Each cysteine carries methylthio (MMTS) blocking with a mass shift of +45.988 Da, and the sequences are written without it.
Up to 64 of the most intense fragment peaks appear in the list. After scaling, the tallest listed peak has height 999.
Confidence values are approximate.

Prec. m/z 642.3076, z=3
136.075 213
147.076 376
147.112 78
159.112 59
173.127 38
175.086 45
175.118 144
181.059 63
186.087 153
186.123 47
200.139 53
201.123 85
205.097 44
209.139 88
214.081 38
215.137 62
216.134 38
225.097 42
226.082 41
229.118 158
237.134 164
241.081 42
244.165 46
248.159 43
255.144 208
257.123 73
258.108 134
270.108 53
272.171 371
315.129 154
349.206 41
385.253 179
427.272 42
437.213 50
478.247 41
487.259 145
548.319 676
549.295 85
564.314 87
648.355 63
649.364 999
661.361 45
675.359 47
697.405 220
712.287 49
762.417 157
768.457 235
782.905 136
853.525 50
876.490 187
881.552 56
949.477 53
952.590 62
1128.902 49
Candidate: IDTDNM[+15.9949]SGAQNLTYIPR
P(correct): 90%
Runners-up: none close
Modified residues: oxidation on M6
Mass error: +0.7 ppm
Share of listed intensity explained: 49%
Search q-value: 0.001
From protein: Transcription initiation factor IIB (SUA7, P29055)
Position in protein: 225-241
Taxon: Saccharomyces cerevisiae
Precursor neutral mass: 1923.901 Da
Marked peaks: 136.075 imm(Y), 175.118 y1, 201.123 a2, 215.137 internal LT, 229.118 b2, 255.144 y2-NH3, 257.123 internal GAQ, 272.171 y2, 385.253 y3, 548.319 y4, 649.364 y5, 876.490 y7

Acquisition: The analysed material came from Saccharomyces cerevisiae. Conditions of this sample: material: whole cell lysate, affinity pulldown eluate; medium: YPD; time: mid-exponential phase. The proteins underwent trypsin digestion. Mass spectrometer: Q Exactive.